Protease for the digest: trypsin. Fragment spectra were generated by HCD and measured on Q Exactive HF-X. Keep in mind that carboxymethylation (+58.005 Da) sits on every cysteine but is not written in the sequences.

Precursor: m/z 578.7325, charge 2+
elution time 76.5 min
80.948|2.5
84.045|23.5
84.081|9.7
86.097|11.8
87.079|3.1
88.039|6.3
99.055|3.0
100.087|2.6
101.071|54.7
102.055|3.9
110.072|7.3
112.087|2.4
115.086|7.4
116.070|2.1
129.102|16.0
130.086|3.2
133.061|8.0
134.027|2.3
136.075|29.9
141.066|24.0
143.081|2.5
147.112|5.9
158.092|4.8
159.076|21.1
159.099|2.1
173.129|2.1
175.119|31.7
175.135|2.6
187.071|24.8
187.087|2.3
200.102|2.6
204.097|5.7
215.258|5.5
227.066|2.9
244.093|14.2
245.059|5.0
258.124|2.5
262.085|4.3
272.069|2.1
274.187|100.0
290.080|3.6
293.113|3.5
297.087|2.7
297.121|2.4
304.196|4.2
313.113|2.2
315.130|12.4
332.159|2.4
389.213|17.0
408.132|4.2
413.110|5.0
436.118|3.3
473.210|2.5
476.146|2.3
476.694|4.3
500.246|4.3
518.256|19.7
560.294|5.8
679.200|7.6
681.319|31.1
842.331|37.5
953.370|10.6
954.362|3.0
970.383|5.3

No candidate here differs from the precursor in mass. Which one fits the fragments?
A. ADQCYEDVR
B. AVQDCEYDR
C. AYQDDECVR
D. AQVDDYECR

A.

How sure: 99%
Labelled peaks: 84.045 = imm. E-H2O, 88.039 = imm. D, 101.071 = imm. Q, 102.055 = imm. E, 112.087 = imm. R-NH3, 136.075 = imm. Y, 158.092 = y1-NH3, 159.076 = a2, 175.119 = y1, 187.071 = b2, 244.093 = internal DQ, 262.085 = internal QC-CO, 274.187 = y2, 290.080 = internal QC, 293.113 = internal YE, 297.121 = b3-H2O, 315.130 = b3, 332.159 = y5-H2O++, 389.213 = y3, 476.146 = b4, 476.694 = y7-H2O++, 500.246 = y4-H2O, 518.256 = y4, 681.319 = y5, 842.331 = y6, 953.370 = y7-NH3, 970.383 = y7